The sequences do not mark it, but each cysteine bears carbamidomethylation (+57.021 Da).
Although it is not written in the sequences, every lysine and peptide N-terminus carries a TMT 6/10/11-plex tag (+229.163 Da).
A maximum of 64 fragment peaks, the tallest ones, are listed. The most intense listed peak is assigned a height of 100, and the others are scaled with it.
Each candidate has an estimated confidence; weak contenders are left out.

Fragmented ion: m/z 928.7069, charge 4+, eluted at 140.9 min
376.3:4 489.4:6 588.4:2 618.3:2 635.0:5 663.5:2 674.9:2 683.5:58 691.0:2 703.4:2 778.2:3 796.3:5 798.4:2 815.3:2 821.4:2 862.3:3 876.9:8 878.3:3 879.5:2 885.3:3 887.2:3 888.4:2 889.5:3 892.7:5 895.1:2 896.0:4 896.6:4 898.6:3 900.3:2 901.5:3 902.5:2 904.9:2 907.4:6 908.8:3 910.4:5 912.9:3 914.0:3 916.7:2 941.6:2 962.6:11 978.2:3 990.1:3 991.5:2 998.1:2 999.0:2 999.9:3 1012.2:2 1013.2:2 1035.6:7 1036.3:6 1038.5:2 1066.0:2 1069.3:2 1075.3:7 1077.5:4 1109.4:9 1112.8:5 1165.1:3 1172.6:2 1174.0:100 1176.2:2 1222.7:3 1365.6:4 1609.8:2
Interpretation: TAHNDTEPIEEEQEAFFEPPPGQGEDVLK
Conf.: probable
Modifications: only the fixed ones | Formula: C158[13C]8H249N37[15N]2O57 | Error: -0.2 ppm | Explained intensity: 58% | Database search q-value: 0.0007 | Neutral mass: 3710.798 Da
Identified fragments:
m/z 376.3: y1
m/z 489.4: y2
m/z 635.0: y10 2+
m/z 683.5: y11 2+
m/z 703.4: y4
m/z 798.4: b12 2+
m/z 889.5: y6
m/z 895.1: y14 2+
m/z 962.6: b15 2+
m/z 1077.5: b8-H2O
m/z 1109.4: b17 2+
m/z 1174.0: b18 2+
m/z 1222.7: b19 2+
m/z 1365.6: y11

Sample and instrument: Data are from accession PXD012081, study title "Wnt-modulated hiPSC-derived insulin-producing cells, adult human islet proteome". The sample was prepared from Homo sapiens. Experimental condition: run type: fraction series; material: hiPSC-derived pancreatic endocrine cells and adult pancreatic islets (mixed in TMT pool); extract: basic pH reversed-phase peptide fraction. The proteins were cleaved with trypsin. Acquisition details: instrument Orbitrap Fusion, fragmentation CID. Expect fragment mass errors of up to 0.5 m/z.